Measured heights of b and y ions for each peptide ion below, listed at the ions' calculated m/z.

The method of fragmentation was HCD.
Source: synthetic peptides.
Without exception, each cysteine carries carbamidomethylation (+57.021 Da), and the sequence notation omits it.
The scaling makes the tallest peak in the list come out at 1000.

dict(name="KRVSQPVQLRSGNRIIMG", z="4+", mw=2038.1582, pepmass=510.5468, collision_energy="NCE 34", mzs=[207.0798, 236.1555, 300.1848, 348.7112, 398.2454, 398.2473, 471.3038, 480.9417, 536.3131, 558.8190, 574.0078, 599.3624, 611.7025, 622.8483, 655.3827, 672.3824, 720.9088, 847.4454], intensities=[51, 35, 26, 96, 40, 40, 55, 123, 40, 113, 46, 181, 108, 858, 32, 295, 1000, 26], assignment=["y2", "b4^2+", "b5^2+", "b6^2+", "b7^2+", "b10^3+", "b4", "y13^3+", "b14^3+", "y10^2+", "b15^3+", "b5", "b16^3+", "y11^2+", "b17^3+", "y12^2+", "y13^2+", "y8"])

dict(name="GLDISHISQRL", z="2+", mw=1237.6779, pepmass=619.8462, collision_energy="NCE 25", mzs=[132.1019, 171.1128, 286.1397, 288.2030, 377.2219, 399.2238, 416.2616, 420.7379, 477.2800, 486.2558, 503.2936, 534.7935, 554.2989, 591.3355, 616.3777, 623.3148, 736.3988, 753.4366, 823.4308, 840.4686, 951.4894, 953.5527, 1068.5796], intensities=[27, 96, 506, 57, 180, 109, 93, 285, 462, 156, 697, 589, 347, 130, 498, 244, 468, 528, 81, 1000, 31, 90, 172], assignment=["y1", "b2", "b3", "y2", "y6^2+", "b4", "y3", "y7^2+", "y8^2+", "b5", "y4", "y9^2+", "b10^2+", "y10^2+", "y5", "b6", "b7", "y6", "b8", "y7", "b9", "y8", "y9"])

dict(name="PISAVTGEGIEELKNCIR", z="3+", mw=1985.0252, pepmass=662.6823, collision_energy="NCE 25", mzs=[175.1190, 211.1441, 298.1761, 369.2133, 402.2314, 468.2816, 562.2766, 569.3293, 616.3268, 680.8481, 690.3716, 709.3588, 759.8827, 809.4169, 844.9354, 888.4515, 944.9935, 1061.5408], intensities=[50, 216, 58, 55, 17, 43, 36, 20, 46, 19, 24, 110, 280, 181, 103, 1000, 102, 21], assignment=["y1", "b2", "b3", "b4", "y6^2+", "b5", "y4", "b6", "y10^2+", "y11^2+", "y5", "y12^2+", "y13^2+", "y14^2+", "y15^2+", "y16^2+", "y17^2+", "y8"])

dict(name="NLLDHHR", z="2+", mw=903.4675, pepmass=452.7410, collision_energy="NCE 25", mzs=[175.1190, 228.1343, 282.6355, 312.1779, 339.1775, 341.2183, 395.7196, 449.2368, 456.2453, 564.2637, 593.3042, 677.3478, 730.3631, 790.4318], intensities=[157, 433, 24, 165, 333, 127, 219, 357, 45, 562, 50, 1000, 77, 20], assignment=["y1", "b2", "y4^2+", "y2", "y5^2+", "b3", "y6^2+", "y3", "b4", "y4", "b5", "y5", "b6", "y6"])

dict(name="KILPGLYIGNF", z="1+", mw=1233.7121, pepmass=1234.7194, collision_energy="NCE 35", mzs=[166.0863, 242.1863, 280.1292, 337.1506, 355.2704, 450.2347, 452.3231, 509.3446, 613.2980, 622.4286, 726.3821, 785.4920, 880.4564, 898.5760, 955.5975, 993.5404, 1069.6405], intensities=[14, 27, 60, 81, 173, 124, 16, 92, 106, 312, 18, 423, 1000, 264, 68, 215, 65], assignment=["y1", "b2", "y2", "y3", "b3", "y4", "b4", "b5", "y5", "b6", "y6", "b7", "y8", "b8", "b9", "y9", "b10"])

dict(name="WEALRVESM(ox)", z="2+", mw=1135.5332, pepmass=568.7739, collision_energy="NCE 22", mzs=[166.0532, 253.0853, 316.1292, 382.1279, 387.1663, 411.2129, 442.7349, 475.7342, 481.1963, 486.2509, 500.2504, 637.2974, 656.3515, 750.3815, 755.4199, 821.4186, 884.4625, 950.4612, 971.4945], intensities=[151, 280, 501, 30, 123, 9, 11, 6, 40, 7, 34, 141, 56, 184, 66, 1000, 271, 201, 130], assignment=["y1", "y2", "b2", "y3", "b3", "y7^2+", "b7^2+", "y8^2+", "y4", "b8^2+", "b4", "y5", "b5", "y6", "b6", "y7", "b7", "y8", "b8"])

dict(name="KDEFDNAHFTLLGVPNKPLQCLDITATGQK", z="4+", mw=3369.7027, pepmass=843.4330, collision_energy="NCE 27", mzs=[147.1128, 244.1292, 275.1714, 332.1928, 373.1718, 433.2405, 479.2067, 504.2776, 552.7409, 603.2647, 605.3253, 617.8085, 635.2672, 659.8068, 675.3461, 716.3488, 718.4094, 722.8768, 744.8595, 786.9243, 794.3937, 809.0705, 820.3472, 833.4363, 842.9201, 843.9458, 892.4722, 942.0064, 946.5204, 957.4061, 963.9891, 970.5172, 1027.0592, 1075.5397, 1081.5432, 1083.6012, 1106.5510, 1134.1250, 1207.6592, 1234.6096, 1444.7465, 1587.7802], intensities=[14, 12, 7, 19, 5, 19, 89, 19, 63, 134, 31, 7, 11, 149, 5, 137, 30, 38, 112, 26, 149, 6, 27, 44, 6, 1000, 285, 24, 13, 24, 9, 147, 63, 7, 16, 20, 24, 27, 14, 11, 42, 9], assignment=["y1", "b2", "y2", "y3", "b3", "y4", "b8^2+", "y5", "b9^2+", "b10^2+", "y6", "y11^2+", "b5", "b11^2+", "b18^3+", "b12^2+", "y7", "y13^2+", "b13^2+", "y14^2+", "b14^2+", "b21^3+", "b7", "y8", "b15^2+", "y15^2+", "y16^2+", "y17^2+", "y9", "b8", "b17^2+", "y18^2+", "y19^2+", "b29^3+", "y29^3+", "y20^2+", "y10", "y21^2+", "y22^2+", "y11", "y13", "b14"])

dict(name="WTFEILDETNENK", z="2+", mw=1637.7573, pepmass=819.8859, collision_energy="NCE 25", mzs=[147.1128, 261.1557, 288.1343, 390.1983, 435.2027, 504.2412, 564.2453, 605.2889, 676.3224, 677.3293, 734.3315, 790.4134, 849.3585, 905.4404, 962.4425, 1075.5266, 1135.5306, 1204.5692, 1351.6376, 1452.6853], intensities=[78, 78, 315, 128, 34, 130, 269, 155, 76, 180, 174, 85, 584, 35, 1000, 521, 22, 324, 604, 152], assignment=["y1", "y2", "b2", "y3", "b3", "y4", "b4", "y5", "y11^2+", "b5", "y6", "b6", "y7", "b7", "y8", "y9", "b9", "y10", "y11", "y12"])

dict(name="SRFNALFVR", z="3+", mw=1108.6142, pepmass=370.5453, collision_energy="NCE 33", mzs=[175.1190, 211.1315, 244.1404, 253.1295, 267.6736, 274.1874, 288.6481, 391.2088, 421.2558, 505.2518, 534.3398, 576.2889, 605.3770, 689.3729, 719.4199], intensities=[298, 25, 52, 21, 4, 209, 21, 40, 1000, 402, 165, 475, 20, 38, 2], assignment=["y1", "y3^2+", "b2", "b4^2+", "y4^2+", "y2", "b5^2+", "b3", "y3", "b4", "y4", "b5", "y5", "b6", "y6"])

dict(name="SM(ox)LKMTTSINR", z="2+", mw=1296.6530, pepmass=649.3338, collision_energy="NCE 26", mzs=[175.1190, 235.0747, 348.1588, 475.7580, 476.2537, 532.3000, 590.3256, 605.8177, 607.2942, 691.3734, 708.3419, 822.4138, 950.5088, 1063.5929], intensities=[78, 449, 304, 164, 372, 191, 160, 59, 86, 412, 56, 1000, 328, 277], assignment=["y1", "b2", "b3", "y8^2+", "b4", "y9^2+", "y5", "y10^2+", "b5", "y6", "b6", "y7", "y8", "y9"])

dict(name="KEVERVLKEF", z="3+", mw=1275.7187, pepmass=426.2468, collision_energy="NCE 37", mzs=[166.0863, 258.1448, 295.1288, 321.6821, 357.2133, 396.2423, 423.2238, 427.7584, 460.7636, 486.2558, 491.8058, 510.2979, 536.3079, 556.3271, 574.8192, 635.3763, 642.3569, 741.4254, 791.4774, 854.5094, 920.5200, 982.6044, 1019.5884], intensities=[1000, 92, 25, 54, 82, 22, 101, 228, 24, 45, 28, 44, 28, 16, 51, 5, 40, 30, 23, 556, 78, 8, 17], assignment=["y1", "b2", "y2", "b5^2+", "b3", "y6^2+", "y3", "b7^2+", "y7^2+", "b4", "b8^2+", "y8^2+", "y4", "b9^2+", "y9^2+", "y5", "b5", "b6", "y6", "b7", "y7", "b8", "y8"])

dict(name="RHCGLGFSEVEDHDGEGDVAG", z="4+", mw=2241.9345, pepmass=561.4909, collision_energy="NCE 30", mzs=[147.0764, 294.1673, 312.6554, 341.1661, 414.7003, 458.2163, 522.7376, 572.2719, 609.2568, 624.3035, 636.7932, 666.6063, 681.3250, 694.3066, 762.8361, 820.3495, 828.3934, 848.8603, 913.3815, 915.4254, 941.8923, 999.4058, 1044.4680, 1387.6060], intensities=[307, 115, 59, 143, 106, 113, 247, 119, 75, 100, 30, 161, 196, 70, 49, 88, 141, 40, 76, 55, 55, 1000, 86, 57], assignment=["y2", "b2", "b5^2+", "b6^2+", "b7^2+", "b8^2+", "b9^2+", "b10^2+", "b16^3+", "b5", "b11^2+", "b18^3+", "b6", "b12^2+", "b13^2+", "b14^2+", "b7", "b15^2+", "b16^2+", "b8", "b17^2+", "b18^2+", "b9", "b12"])